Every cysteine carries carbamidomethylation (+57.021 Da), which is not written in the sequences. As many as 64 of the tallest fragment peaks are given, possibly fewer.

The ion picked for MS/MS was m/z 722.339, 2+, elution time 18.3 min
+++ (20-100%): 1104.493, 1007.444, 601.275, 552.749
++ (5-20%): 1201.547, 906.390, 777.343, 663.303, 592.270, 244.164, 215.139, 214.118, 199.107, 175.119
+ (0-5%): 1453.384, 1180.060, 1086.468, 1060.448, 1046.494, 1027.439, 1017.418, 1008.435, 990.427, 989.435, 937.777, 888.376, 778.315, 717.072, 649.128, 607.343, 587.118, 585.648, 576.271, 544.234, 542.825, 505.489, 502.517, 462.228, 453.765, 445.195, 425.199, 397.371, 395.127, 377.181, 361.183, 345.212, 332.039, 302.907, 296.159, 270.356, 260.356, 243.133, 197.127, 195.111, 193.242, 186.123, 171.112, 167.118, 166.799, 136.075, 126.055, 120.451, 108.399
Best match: ELPPTENSNTGER
P(correct): 99%
Competing matches: nothing close
Theoretical neutral mass: 1442.6638 Da
Intensity explained: 78%
Bond coverage: 10 of 12
Neutral mass: 1442.663 Da
Order not shown by the fragments: E1-L2, G11-E12
Peak labels: 175.12 y1 | 361.18 y3 | 462.23 y4 | 576.27 y5 | 663.30 y6 | 777.34 y7 | 906.39 y8 | 1007.44 y9 | 1104.49 y10 | 552.75 y10(2+) | 1201.55 y11 | 601.28 y11(2+) | 243.13 b2 | 888.38 y8-18 | 989.44 y9-18 | 1086.47 y10-18 | 544.23 y10-17(2+) | 592.27 y11-18(2+) | 215.14 a2 | 167.12 int. PP-28 | 171.11 int. PT-28 | 195.11 int. PP | 199.11 int. PT | 296.16 int. PPT | 425.20 int. PPTE

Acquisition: The sample: run type: standard. How were the ions fragmented? By HCD. These are synthetic peptides, not a digest.